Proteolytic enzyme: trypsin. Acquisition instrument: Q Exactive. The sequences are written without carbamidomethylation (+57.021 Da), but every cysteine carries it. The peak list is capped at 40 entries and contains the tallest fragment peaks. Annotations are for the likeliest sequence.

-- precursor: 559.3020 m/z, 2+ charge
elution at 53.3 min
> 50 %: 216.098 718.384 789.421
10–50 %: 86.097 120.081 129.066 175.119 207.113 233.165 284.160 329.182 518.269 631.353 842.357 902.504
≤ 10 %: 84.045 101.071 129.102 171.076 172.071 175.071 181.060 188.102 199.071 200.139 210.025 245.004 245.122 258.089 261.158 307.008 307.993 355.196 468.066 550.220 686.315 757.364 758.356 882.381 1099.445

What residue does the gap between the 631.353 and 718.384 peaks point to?
The two peaks differ by 87.031; this matches serine (S), residue mass 87.032.

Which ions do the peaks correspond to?
mz,ion
175.119,y(1)
518.269,y(4)
631.353,y(5)
718.384,y(6)
789.421,y(7)
902.504,y(8)
216.098,b(2)
329.182,b(3)
199.071,b(2)-NH3
188.102,a(2)
84.045,Q-NH3 immonium
86.097,L/I immonium
101.071,Q immonium

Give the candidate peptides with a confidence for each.
1) TNIASLNTQR (prob. 0.99)

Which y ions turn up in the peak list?
y1, y4, y5, y6, y7 and y8.